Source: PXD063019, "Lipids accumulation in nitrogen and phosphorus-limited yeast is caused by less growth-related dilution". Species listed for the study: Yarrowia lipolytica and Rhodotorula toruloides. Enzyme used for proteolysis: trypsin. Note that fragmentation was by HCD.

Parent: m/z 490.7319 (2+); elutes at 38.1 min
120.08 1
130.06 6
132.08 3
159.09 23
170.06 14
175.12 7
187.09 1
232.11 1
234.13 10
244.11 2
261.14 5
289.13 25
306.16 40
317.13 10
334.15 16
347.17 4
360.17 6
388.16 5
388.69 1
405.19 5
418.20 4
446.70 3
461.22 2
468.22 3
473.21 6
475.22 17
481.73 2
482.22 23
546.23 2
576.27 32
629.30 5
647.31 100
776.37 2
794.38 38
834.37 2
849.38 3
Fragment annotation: 175.12 -> y(1) | 347.17 -> y(3) | 418.20 -> y(4) | 475.22 -> y(5) | 576.27 -> y(6) | 647.31 -> y(7) | 794.38 -> y(8) | 334.15 -> b(2) | 405.19 -> b(3) | 629.30 -> y(7)-18 | 776.37 -> y(8)-18 | 388.69 -> y(8)-18(2+) | 306.16 -> a(2) | 481.73 -> p-18(2+) | 482.22 -> p-17(2+) | 120.08 -> imm. F | 159.09 -> imm. W
Peptide: WFATGAGDR, 99%
Precursor mass error: -2.0 ppm
Cleavages seen: 7 of 8